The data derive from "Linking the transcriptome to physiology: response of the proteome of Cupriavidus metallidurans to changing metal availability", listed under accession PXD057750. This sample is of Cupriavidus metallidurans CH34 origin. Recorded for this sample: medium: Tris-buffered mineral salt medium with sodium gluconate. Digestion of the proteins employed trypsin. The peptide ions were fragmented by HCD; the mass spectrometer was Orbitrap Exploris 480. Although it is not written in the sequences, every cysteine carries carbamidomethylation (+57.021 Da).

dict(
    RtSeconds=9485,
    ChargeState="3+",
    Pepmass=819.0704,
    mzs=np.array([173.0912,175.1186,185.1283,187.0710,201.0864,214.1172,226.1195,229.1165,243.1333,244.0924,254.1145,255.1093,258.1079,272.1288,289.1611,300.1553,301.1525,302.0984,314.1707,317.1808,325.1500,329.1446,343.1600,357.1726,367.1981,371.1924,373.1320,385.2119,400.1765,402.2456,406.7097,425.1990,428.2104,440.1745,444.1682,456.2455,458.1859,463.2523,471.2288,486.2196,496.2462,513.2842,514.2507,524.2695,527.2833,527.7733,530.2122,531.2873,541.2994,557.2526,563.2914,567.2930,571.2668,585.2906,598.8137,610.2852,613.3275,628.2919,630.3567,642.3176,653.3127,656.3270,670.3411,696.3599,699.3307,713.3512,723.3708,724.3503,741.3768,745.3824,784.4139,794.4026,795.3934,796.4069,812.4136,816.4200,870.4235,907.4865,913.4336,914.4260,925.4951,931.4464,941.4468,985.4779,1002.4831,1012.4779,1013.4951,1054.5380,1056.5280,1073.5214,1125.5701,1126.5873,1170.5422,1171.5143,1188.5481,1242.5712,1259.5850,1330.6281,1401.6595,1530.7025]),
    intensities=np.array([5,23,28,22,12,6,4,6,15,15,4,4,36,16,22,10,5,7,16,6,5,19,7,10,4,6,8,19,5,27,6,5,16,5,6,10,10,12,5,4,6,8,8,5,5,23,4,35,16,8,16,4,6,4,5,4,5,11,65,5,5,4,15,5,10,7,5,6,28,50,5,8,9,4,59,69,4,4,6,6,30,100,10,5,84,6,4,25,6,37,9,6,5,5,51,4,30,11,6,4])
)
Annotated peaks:
173.0912 → int. EA-CO
175.1186 → y1
185.1283 → b2
187.0710 → int. AD
201.0864 → int. EA
214.1172 → int. AAA
229.1165 → int. LD
243.1333 → int. LE
244.0924 → int. DQ
258.1079 → int. AAD
289.1611 → y2
300.1553 → b3
302.0984 → int. DAD
314.1707 → int. LEA
329.1446 → int. AAAD
343.1600 → int. EAAA
371.1924 → int. QLE
373.1320 → int. DAAD
402.2456 → y3
428.2104 → b4
456.2455 → int. VEIN
486.2196 → int. DQLE
524.2695 → b5-NH3
531.2873 → y4
541.2994 → b5
613.3275 → y5-NH3
630.3567 → y5
653.3127 → b6-NH3
670.3411 → b6
723.3708 → b7-H2O
724.3503 → b7-NH3
741.3768 → b7
745.3824 → y6
784.4139 → a8
794.4026 → b8-H2O
795.3934 → b8-NH3
812.4136 → b8
816.4200 → y7
907.4865 → b9-H2O
913.4336 → y8-H2O
914.4260 → y8-NH3
925.4951 → b9
931.4464 → y8
1002.4831 → y9
1054.5380 → b10
1073.5214 → y10
1125.5701 → b11
1170.5422 → y11-H2O
1171.5143 → y11-NH3
1188.5481 → y11
1259.5850 → y12
1330.6281 → y13
1401.6595 → y14
1530.7025 → y15
Proposed peptides: {"ALDQLEAAIEAAADAADADVEINR": "99%"}
Elemental formula: C102H167N29O41
Monoisotopic mass: 2454.1874 Da
Precursor mass error: +0.8 ppm
Bond coverage: 22 of 23
Protein: Iron-sulfur cluster assembly protein CyaY (cyaY, Q1LI79)
Protein positions: 16-39
Protein's organism: Cupriavidus metallidurans